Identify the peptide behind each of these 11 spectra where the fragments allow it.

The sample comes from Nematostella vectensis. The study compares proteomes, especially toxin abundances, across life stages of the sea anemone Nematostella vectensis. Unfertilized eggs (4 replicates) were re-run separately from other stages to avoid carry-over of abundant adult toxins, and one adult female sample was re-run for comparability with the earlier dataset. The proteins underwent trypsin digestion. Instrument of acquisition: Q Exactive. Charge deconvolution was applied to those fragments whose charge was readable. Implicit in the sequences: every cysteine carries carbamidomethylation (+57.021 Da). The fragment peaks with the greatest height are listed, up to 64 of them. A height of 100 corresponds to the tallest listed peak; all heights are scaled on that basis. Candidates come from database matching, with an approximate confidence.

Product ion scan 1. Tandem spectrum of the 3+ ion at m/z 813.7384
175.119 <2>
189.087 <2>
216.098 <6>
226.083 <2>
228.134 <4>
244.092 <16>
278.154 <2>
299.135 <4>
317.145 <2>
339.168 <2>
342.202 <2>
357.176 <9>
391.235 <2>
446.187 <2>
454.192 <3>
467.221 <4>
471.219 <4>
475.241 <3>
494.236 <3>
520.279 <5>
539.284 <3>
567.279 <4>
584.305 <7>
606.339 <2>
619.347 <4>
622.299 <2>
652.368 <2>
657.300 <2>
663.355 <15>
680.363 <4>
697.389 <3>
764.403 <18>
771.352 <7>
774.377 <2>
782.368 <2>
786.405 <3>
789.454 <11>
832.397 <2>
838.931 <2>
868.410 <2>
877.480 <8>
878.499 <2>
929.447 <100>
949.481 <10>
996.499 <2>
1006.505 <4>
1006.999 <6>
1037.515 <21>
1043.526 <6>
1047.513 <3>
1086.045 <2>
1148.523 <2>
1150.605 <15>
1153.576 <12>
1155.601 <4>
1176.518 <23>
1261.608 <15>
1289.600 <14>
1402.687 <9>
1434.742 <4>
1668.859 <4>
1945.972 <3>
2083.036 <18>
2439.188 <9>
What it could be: {"NEIHYNPHGNILCLTGFGNLR": "very strong"}
Fragment annotation:
175.119,y1
216.098,a2
226.083,b2-H2O
228.134,int. NI
244.092,b2
339.168,b3-H2O
357.176,b3
494.236,b4
606.339,y5
657.300,b5
663.355,y6
680.363,y12-H2O^2
764.403,y7
771.352,b6
786.405,y14^2
877.480,y8
1037.515,y9
1148.523,a10
1150.605,y10
1176.518,b10
1261.608,a11
1289.600,b11
1402.687,b12
1434.742,y13
1668.859,y15
1945.972,y17
2083.036,y18
2439.188,prec

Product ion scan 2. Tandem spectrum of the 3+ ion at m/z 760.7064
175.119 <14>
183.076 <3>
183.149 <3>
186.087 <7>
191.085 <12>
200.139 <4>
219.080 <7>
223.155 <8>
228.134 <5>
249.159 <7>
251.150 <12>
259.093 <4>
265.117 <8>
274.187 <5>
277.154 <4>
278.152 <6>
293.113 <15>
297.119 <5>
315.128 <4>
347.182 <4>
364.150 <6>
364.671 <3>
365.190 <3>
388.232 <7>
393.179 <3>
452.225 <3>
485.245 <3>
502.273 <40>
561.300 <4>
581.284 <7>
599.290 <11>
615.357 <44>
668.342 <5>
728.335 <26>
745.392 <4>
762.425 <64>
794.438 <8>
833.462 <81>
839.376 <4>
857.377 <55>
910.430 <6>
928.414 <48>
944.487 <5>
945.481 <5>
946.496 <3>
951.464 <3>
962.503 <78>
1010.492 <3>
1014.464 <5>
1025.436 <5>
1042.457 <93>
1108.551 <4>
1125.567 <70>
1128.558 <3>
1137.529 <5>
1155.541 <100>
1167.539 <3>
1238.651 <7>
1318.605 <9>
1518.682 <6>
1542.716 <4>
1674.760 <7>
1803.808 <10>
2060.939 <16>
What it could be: {"HINSFEEANLYEAFLNNVR": "very strong"}
Fragment annotation:
175.119,y1
186.087,int. AN
200.139,int. IN-CO
223.155,a2
228.134,int. IN
249.159,int. LY-CO
251.150,b2
259.093,int. EE
265.117,int. YE-CO
274.187,y2
277.154,int. LY
293.113,int. YE
297.119,int. EAN-H2O
315.128,int. EAN
347.182,b3-H2O
364.150,int. SFE
364.671,b6^2
365.190,b3
388.232,y3
452.225,b4
485.245,y4-NH3
502.273,y4
581.284,b5-H2O
599.290,b5
615.357,y5
668.342,y11-NH3^2
728.335,b6
745.392,y6-NH3
762.425,y6
833.462,y7
857.377,b7
928.414,b8
944.487,y8-H2O
945.481,y8-NH3
962.503,y8
1014.464,a9
1025.436,b9-NH3
1042.457,b9
1108.551,y9-NH3
1125.567,y9
1137.529,b10-H2O
1155.541,b10
1238.651,y10
1318.605,b11
1518.682,b13

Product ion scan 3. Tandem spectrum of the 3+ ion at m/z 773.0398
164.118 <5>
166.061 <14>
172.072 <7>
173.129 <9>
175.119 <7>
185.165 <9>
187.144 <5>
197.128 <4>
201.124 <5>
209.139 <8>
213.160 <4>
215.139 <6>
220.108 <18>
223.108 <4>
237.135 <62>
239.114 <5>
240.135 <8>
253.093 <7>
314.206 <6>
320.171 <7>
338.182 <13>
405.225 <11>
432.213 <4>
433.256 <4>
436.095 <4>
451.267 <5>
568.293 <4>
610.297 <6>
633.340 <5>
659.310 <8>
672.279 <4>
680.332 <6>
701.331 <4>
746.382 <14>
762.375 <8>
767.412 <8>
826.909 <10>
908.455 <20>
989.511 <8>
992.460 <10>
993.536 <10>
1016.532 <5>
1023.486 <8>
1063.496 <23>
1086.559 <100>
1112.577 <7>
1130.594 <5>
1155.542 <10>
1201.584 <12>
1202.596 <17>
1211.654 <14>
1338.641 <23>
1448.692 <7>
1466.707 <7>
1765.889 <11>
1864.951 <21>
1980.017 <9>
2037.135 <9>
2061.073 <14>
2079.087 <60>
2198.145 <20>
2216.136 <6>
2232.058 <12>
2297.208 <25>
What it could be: {"HALEHFQEAVGAAMQQYSTAK": "strong"}
Fragment annotation:
201.124,y2-NH3
432.213,b7^2
610.297,b11^2
680.332,y6-NH3
992.460,b8
1063.496,b9
1155.542,y11
1201.584,b11-H2O
1202.596,b11-H2O+i

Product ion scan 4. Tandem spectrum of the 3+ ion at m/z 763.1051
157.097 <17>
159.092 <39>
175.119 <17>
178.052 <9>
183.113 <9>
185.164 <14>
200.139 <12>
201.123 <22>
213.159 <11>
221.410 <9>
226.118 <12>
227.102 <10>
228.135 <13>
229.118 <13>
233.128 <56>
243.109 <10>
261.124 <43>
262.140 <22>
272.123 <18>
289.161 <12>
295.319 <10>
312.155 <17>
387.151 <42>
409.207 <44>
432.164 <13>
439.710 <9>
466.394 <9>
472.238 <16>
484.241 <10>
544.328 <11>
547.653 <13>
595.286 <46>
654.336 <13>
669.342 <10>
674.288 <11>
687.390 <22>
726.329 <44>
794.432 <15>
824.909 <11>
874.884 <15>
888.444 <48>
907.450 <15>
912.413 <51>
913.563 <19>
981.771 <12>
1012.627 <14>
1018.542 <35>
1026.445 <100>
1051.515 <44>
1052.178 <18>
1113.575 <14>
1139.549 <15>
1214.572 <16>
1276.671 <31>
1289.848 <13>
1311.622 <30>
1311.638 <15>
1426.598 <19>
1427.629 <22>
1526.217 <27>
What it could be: {"LMRDIEFLKEVLLYHVIR": "strong"}
Fragment annotation:
175.119,y1
201.123,b3^2
687.390,y5
888.444,b7-NH3
913.563,y7
1012.627,y8
1018.542,b8

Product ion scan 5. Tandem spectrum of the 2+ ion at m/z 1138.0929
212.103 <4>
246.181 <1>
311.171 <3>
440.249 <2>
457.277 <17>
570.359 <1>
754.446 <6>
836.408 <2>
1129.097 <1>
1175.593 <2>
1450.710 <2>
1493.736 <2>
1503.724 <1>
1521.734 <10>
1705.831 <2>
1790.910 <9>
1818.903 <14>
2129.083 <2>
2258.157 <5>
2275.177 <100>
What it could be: {"NMYTVARPIETSSAPSLPNVK": "strong"}
Fragment annotation:
246.181,y2
311.171,int. PNV
440.249,y4-NH3
457.277,y4
570.359,y5
754.446,y7
836.408,b7
1129.097,prec-H2O^2
1175.593,b10
1450.710,b13
1493.736,a14
1503.724,b14-H2O
1521.734,b14
1705.831,b16
1790.910,a17
1818.903,b17
2129.083,b20
2275.177,prec

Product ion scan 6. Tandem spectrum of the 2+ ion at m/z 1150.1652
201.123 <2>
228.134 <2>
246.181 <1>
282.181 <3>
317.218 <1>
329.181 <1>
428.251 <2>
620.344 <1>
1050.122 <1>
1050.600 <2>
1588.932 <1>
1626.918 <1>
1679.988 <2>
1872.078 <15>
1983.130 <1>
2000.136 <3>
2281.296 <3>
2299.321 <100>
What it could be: {"VTVQPSVLQVRPYIVCTLVK": "strong"}
Fragment annotation:
201.123,b2
246.181,y2
282.181,b3-H2O
329.181,int. TVQ
428.251,b4
620.344,y5
1588.932,y13
1679.988,b15
1872.078,y16
2000.136,y17
2299.321,prec

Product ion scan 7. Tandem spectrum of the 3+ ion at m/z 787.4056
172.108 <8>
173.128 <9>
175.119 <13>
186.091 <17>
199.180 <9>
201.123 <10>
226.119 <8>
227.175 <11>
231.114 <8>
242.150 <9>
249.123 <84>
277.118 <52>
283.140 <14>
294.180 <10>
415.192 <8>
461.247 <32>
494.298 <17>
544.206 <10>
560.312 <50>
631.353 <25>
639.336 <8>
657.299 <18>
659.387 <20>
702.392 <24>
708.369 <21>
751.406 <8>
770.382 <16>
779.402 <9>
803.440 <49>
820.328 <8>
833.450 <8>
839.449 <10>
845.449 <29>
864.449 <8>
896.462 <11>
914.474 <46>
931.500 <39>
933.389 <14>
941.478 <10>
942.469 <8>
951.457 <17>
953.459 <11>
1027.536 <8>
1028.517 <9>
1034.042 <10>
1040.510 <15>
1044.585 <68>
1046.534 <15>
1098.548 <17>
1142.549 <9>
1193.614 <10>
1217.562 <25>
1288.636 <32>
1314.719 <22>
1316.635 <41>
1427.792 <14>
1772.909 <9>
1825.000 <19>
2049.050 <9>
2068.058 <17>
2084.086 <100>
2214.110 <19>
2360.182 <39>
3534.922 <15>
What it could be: {"FESGDFHLINGVLQTAHSLFK": "very strong"}
Fragment annotation:
173.128,int. SL-CO
199.180,int. LI-CO
201.123,int. SL
227.175,int. LI
242.150,int. LQ
249.123,a2
277.118,b2
294.180,y2
494.298,y4
631.353,y5
702.392,y6
770.382,b14-H2O^2
779.402,b14^2
803.440,y7
820.328,b7
914.474,y8-NH3
931.500,y8
1034.042,y19-NH3^2
1044.585,y9
1098.548,b20-H2O^2
1142.549,b10-H2O
1217.562,b11
1288.636,a12
1314.719,y12
1316.635,b12
1427.792,y13
1825.000,y16
2049.050,b19-H2O
2084.086,y19
2214.110,b20

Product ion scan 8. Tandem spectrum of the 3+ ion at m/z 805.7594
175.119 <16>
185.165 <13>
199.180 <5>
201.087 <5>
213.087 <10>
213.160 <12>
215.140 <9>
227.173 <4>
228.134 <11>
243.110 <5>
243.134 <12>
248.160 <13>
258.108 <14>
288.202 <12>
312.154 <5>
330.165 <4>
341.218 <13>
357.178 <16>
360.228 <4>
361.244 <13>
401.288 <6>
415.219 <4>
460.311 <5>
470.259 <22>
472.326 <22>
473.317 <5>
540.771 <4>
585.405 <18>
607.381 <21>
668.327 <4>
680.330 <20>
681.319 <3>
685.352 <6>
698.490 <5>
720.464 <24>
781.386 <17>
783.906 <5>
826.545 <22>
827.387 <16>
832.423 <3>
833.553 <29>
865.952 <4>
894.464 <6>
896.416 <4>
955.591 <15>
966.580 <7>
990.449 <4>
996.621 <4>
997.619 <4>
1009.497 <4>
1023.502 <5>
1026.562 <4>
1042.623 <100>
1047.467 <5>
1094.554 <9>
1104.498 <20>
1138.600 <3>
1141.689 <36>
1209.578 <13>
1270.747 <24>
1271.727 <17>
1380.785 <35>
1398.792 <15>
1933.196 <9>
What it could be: {"LESLNQFPDFNNYLIFVLTK": "very strong"}
Fragment annotation:
215.140,a2
243.134,b2
248.160,y2
312.154,b3-H2O
330.165,b3
361.244,y3
460.311,y4
607.381,y5
668.327,b6-NH3
685.352,b6
720.464,y6
783.906,y13-NH3^2
832.423,b7
833.553,y7
865.952,y14^2
996.621,y8
997.619,y8+i

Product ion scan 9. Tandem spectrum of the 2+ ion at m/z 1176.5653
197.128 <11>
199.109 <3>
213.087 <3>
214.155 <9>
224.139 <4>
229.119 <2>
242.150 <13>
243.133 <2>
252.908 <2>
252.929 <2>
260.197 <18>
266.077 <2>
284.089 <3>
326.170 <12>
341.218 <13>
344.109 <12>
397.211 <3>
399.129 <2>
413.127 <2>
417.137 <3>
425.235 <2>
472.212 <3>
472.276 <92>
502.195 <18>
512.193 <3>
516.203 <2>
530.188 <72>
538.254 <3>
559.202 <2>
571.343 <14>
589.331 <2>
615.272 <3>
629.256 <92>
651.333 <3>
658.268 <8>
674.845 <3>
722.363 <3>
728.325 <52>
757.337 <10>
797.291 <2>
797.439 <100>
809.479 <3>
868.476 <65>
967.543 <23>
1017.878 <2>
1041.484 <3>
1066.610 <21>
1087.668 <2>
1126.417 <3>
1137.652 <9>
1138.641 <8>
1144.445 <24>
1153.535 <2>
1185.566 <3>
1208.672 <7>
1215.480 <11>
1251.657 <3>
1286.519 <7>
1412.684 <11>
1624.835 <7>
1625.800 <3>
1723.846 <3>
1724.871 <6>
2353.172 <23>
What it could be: {"[+42.0106]-ADDWVVDDDAAAVVAPEVPDIK": "very strong"}
Fragment annotation:
197.128,int. VP
213.087,int. PD
229.119,int. EV
242.150,int. AAV
260.197,y2
326.170,int. PEV
341.218,int. AAVV
344.109,b3
397.211,int. VAPE
417.137,int. DDW
472.276,y4
502.195,a4
530.188,b4
538.254,int. PEVPD
571.343,y5
629.256,b5
651.333,int. PEVPDI
728.325,b6
797.439,y7
868.476,y8
967.543,y9
1066.610,y10
1137.652,y11
1144.445,b10
1215.480,b11
1286.519,b12

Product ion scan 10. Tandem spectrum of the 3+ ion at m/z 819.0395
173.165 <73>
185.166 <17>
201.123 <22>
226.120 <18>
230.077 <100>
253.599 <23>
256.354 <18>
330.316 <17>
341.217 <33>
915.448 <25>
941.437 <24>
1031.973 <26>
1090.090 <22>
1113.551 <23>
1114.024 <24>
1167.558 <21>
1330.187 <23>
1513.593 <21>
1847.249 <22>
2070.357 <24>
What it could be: {"DNYYVDDIKDIADFVFEMDK": "weak"}
Fragment annotation:
230.077,b2
941.437,y16-H2O^2
1031.973,b17^2

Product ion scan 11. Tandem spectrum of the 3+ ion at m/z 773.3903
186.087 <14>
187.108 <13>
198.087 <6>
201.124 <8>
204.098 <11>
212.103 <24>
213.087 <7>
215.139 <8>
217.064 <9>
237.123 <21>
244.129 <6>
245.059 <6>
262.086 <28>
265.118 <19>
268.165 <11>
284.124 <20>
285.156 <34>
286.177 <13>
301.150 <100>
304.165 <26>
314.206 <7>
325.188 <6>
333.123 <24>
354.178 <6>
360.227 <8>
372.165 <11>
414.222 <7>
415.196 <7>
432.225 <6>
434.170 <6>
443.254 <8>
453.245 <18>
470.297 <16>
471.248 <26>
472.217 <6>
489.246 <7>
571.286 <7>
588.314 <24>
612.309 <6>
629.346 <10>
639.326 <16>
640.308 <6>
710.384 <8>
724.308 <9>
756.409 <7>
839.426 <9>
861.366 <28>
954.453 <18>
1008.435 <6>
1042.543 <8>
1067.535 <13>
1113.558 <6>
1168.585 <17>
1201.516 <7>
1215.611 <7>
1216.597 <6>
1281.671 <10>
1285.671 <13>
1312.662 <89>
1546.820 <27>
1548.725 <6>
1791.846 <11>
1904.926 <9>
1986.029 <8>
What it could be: {"M[+15.9949]NATATELKGESEAVKDLLPNA": "strong"}
Fragment annotation:
186.087,y2-H2O
198.087,b2-CH4SO
204.098,y2
244.129,int. ATA
245.059,b2-NH3
262.086,b2
284.124,y3-NH3
301.150,y3
325.188,int. LPN
333.123,b3
434.170,b4
470.297,int. KDLL
1285.671,y12
1548.725,b15
1791.846,b17
1904.926,b18
1986.029,y19